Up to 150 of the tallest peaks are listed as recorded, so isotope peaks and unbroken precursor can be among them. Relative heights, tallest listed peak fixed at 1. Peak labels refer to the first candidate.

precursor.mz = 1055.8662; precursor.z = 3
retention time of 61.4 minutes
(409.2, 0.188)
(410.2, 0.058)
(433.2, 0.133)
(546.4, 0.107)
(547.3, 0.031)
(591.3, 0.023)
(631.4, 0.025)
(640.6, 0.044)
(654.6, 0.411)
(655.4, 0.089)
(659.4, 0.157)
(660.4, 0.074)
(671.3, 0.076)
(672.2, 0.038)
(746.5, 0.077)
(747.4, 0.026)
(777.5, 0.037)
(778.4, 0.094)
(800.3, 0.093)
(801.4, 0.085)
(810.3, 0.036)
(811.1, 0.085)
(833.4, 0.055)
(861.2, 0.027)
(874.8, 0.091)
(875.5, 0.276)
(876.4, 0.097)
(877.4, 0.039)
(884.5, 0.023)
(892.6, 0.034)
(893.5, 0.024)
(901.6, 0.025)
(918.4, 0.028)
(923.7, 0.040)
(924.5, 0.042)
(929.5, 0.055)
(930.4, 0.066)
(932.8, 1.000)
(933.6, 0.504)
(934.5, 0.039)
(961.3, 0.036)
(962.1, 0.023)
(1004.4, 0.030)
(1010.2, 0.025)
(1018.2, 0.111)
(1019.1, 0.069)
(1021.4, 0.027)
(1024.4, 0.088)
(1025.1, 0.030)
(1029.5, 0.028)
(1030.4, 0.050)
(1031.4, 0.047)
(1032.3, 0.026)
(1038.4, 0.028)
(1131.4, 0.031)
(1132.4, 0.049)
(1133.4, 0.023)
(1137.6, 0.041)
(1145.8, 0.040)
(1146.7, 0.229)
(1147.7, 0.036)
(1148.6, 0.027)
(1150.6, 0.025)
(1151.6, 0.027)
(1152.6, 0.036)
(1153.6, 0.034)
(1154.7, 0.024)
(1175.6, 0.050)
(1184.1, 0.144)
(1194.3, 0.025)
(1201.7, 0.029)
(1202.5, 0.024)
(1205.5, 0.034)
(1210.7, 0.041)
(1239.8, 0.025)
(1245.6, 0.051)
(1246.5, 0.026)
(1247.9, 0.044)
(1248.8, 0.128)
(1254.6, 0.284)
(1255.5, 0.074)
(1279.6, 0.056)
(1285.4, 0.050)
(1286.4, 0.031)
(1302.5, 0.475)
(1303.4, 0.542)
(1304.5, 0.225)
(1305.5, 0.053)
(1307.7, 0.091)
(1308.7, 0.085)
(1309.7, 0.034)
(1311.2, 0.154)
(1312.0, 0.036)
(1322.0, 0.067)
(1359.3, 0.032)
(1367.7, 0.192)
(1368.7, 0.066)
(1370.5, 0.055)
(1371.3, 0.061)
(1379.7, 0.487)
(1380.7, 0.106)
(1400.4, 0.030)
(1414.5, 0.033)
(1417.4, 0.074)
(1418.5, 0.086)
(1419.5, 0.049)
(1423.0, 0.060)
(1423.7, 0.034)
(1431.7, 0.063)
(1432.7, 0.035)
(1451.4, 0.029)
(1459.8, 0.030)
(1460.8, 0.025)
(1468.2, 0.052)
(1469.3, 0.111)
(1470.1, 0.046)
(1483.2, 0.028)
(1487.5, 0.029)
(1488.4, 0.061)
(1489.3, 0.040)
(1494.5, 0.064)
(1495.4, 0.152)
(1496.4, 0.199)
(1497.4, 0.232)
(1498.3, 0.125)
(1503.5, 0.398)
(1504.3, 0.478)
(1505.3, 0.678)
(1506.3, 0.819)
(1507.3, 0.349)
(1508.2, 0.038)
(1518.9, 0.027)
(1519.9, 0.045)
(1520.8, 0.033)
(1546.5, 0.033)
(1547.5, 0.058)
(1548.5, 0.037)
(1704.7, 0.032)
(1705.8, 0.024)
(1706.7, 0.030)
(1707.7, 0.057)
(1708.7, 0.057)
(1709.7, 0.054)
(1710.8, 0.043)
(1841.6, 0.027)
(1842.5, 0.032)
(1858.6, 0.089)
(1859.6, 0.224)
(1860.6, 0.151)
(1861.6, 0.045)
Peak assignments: 409.2 is y_3; 410.2 is y_3 isotope; 433.2 is b_1; 546.4 is b_2; 547.3 is b_2 isotope; 631.4 is a_3; 654.6 is b_6++; 659.4 is b_3; 660.4 is b_3 isotope; 671.3 is y_5; 672.2 is y_5 isotope; 800.3 is y_6; 875.5 is b_5; 876.4 is b_5 isotope; 929.5 is y_7; 932.8 is b_11++; 1018.2 is b_13++; 1030.4 is y_8; 1131.4 is y_9; 1254.6 is y_19++; 1302.5 is y_11; 1307.7 is b_6; 1308.7 is b_6 isotope; 1417.4 is y_12; 1496.4 is b_21++; 1546.5 is y_13; 1858.6 is y_16
Best match: [TMTpro]-QLISEK[TMTpro]PSQEDGNTTEEFDSFR, very strong, 99%
Chemical formula: C124[13C]14H215N31[15N]4O49 | Calculated monoisotopic mass: 3164.5759 Da | Error: +0.3 ppm | Backbone bonds with an ion: 15 of 21 | Precursor neutral mass: 3164.577 Da

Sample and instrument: Sample organism: Homo sapiens. Recorded for this sample: material: retina (macular punch inferior to fovea); mixed in multiplex: post-mortem interval 12 h and 18 h, 7 donors; fraction: high pH fraction 22% acetonitrile. Protease: trypsin. Run on Orbitrap Eclipse, fragmented with CID. The fragment scans are low resolution (about ±0.5 m/z).